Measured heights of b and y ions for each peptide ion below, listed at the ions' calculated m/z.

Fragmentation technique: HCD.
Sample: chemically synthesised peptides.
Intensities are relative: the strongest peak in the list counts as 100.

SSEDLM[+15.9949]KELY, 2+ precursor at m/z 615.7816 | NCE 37
175.071  48 b2
182.081  100 y1
295.165  19 y2
304.114  5 b3
404.181  1 b7++
406.715  1 y6++
419.141  25 b4
424.208  2 y3
468.703  1 b8++
532.225  13 b5
552.303  22 y4
679.260  8 b6
699.338  7 y5
807.355  4 b7
812.422  3 y6
927.449  2 y7
936.398  20 b8
1049.482  2 b9
1056.492  1 y8

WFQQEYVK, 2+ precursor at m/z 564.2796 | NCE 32
147.113  40 y1
246.181  21 y2
334.155  19 b2
409.245  30 y3
462.214  6 b3
538.287  21 y4
666.346  38 y5
794.404  77 y6
882.378  2 b6
941.473  100 y7
981.446  3 b7

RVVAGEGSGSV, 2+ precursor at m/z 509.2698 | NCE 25
118.086  47 y1
205.118  65 y2
256.177  5 b2
262.140  21 y3
306.677  3 b6++
335.188  9 b7++
349.172  6 y4
355.245  36 b3
378.704  20 b8++
406.193  16 y5
407.214  14 b9++
426.282  28 b4
450.730  47 b10++
483.304  10 b5
535.236  2 y6
592.257  9 y7
612.346  48 b6
663.294  13 y8
669.368  31 b7
756.400  59 b8
762.363  2 y9
813.421  100 b9
900.453  75 b10

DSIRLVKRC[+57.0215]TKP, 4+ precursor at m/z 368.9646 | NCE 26
116.071  90 y1
203.066  10 b2
236.629  4 b4++
244.166  2 y2
293.171  1 b5++
296.841  1 y7+++
331.176  1 y5++
334.536  1 y8+++
342.706  14 b6++
386.569  26 y9+++
395.224  33 y6++
424.264  84 y10+++
444.758  9 y7++
453.275  100 y11+++
472.251  7 b4
501.300  6 y8++
585.336  7 b5
615.343  2 b10++

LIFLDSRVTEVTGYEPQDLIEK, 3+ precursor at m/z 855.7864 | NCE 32
147.113  22 y1
227.175  74 b2
276.155  19 y2
374.244  19 b3
389.239  16 y3
421.735  22 y7++
486.256  4 y8++
502.324  22 y4
617.350  13 y5
696.356  9 y12++
842.462  100 y7
845.488  9 b7
971.504  17 y8
1040.016  6 y18++
1096.558  13 y19++
1134.568  9 y9
1170.092  12 y20++
1174.647  27 b10
1191.589  23 y10
1273.715  10 b11
1292.637  14 y11
1431.784  13 b13

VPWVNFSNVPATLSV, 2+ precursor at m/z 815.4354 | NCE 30
118.086  3 y1
197.128  4 b2
205.118  30 y2
318.202  5 y3
419.250  3 y4
482.276  5 b4
587.340  32 y6
596.319  6 b5
743.388  8 b6
830.420  3 b7
944.462  39 b8
1043.531  100 b9
1211.621  6 b11
1312.668  6 b12

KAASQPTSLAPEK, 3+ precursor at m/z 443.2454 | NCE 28
147.113  16 y1
187.108  2 y3++
200.139  3 b2
222.626  2 y4++
243.637  5 b5++
271.176  6 b3
276.155  5 y2
279.168  2 y5++
292.164  3 b6++
322.684  2 y6++
342.687  15 b7++
358.208  9 b4
373.208  98 y3
386.203  2 b8++
421.735  50 y8++
442.745  6 b9++
444.245  55 y4
486.267  65 b5
526.790  1 b11++
557.329  26 y5
583.320  2 b6
591.312  3 b12++
644.361  100 y6
684.367  5 b7
745.409  25 y7
771.400  7 b8
842.462  21 y8
884.484  2 b9

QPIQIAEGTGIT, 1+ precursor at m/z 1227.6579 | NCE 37
120.066  1 y1
226.119  3 b2
233.150  1 y2
339.203  100 b3
467.261  12 b4
580.345  4 b5
651.382  2 b6
837.446  1 b8
1108.600  1 b11

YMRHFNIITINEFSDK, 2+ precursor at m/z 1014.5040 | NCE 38
147.113  83 y1
262.140  100 y2
349.172  91 y3
451.212  26 b3
538.279  30 b8++
849.382  49 b6
962.466  34 b7
1075.551  47 b8

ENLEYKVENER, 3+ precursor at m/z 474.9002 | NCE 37
175.119  26 y1
244.093  10 b2
304.162  6 y2
357.177  3 b3
387.709  21 y6++
418.204  28 y3
469.241  12 y7++
533.762  3 y8++
547.247  65 y4
590.304  2 y9++
646.315  100 y5
647.325  28 y10++
774.410  22 y6
937.474  10 y7
1066.516  4 y8

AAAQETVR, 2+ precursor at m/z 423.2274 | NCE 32
143.081  40 b2
175.119  20 y1
274.187  2 y2
352.190  7 y6++
703.373  100 y6
774.410  12 y7

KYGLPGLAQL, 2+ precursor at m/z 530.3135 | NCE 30
132.102  31 y1
260.160  27 y2
280.166  1 b5++
292.166  5 b2
308.676  2 b6++
331.198  11 y3
349.187  1 b3
365.218  18 b7++
400.737  19 b8++
462.271  59 b4
464.766  5 b9++
501.303  1 y5
559.324  4 b5
598.356  64 y6
616.345  34 b6
729.429  100 b7
768.461  1 y8
800.466  79 b8
928.525  39 b9

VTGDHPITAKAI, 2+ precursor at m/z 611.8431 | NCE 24
132.102  2 y1
201.123  6 b2
203.139  14 y2
331.234  9 y3
373.172  5 b4
402.271  4 y4
425.761  5 y8++
503.319  4 y5
510.231  21 b5
510.777  36 b10++
511.785  11 y10++
546.296  100 b11++
562.309  10 y11++
713.456  23 y7
720.367  9 b7
821.415  9 b8
850.515  6 y8
892.452  34 b9
1020.547  24 b10
1022.563  6 y10